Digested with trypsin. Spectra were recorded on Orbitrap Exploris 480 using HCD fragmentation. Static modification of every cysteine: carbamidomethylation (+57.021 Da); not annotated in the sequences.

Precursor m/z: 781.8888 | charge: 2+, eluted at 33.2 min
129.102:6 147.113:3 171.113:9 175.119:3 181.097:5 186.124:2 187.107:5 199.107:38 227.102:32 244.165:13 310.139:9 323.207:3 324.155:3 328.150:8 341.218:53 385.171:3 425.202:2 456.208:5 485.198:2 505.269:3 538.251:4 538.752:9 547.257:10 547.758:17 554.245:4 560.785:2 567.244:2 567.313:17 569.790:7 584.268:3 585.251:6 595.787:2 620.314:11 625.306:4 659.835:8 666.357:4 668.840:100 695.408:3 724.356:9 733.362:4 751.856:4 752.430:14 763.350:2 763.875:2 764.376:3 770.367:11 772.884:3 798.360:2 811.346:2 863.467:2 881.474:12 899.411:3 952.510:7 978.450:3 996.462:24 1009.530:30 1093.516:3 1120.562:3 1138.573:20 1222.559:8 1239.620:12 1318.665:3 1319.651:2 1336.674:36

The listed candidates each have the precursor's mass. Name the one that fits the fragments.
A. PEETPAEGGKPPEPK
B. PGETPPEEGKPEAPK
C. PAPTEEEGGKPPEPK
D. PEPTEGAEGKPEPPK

D, which is PEPTEGAEGKPEPPK. Matched b and y ions by option: 17 for A, 4 for B, 11 for C and 26 for D.

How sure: almost certain, 99%
Interpreted peaks: 147.11 -> y1 +K | 244.17 -> y2 +P | 341.22 -> y3 +P | 567.31 -> y5 +PE | 695.41 -> y6 +K | 752.43 -> y7 +G | 881.47 -> y8 +E | 952.51 -> y9 +A | 1009.53 -> y10 +G | 505.27 -> y10++ | 1138.57 -> y11 +E | 569.79 -> y11++ | 1239.62 -> y12 +T | 620.31 -> y12++ | 1336.67 -> y13 +P | 668.84 -> y13++ | 733.36 -> y14++ +E | 227.10 -> b2 +PE | 324.16 -> b3 +P | 425.20 -> b4 +T | 554.25 -> b5 +E | 811.35 -> b8 +GAE | 996.46 -> b10 +GK | 1093.52 -> b11 +P | 547.26 -> b11++ | 1222.56 -> b12 +E | 129.10 -> y1-H2O | 323.21 -> y3-H2O | 863.47 -> y8-H2O | 1120.56 -> y11-H2O | 560.79 -> y11-H2O++ | 1318.67 -> y13-H2O | 1319.65 -> y13-NH3 | 659.84 -> y13-H2O++ | 724.36 -> y14-H2O++ | 978.45 -> b10-H2O | 538.25 -> b11-H2O++ | 538.75 -> b11-NH3++ | 199.11 -> a2 | 772.88 -> p-H2O++ | 186.12 -> GK internal | 310.14 -> EPT-H2O internal | 328.15 -> EPT internal | 385.17 -> PTEG internal | 456.21 -> PTEGA internal | 585.25 -> PTEGAE internal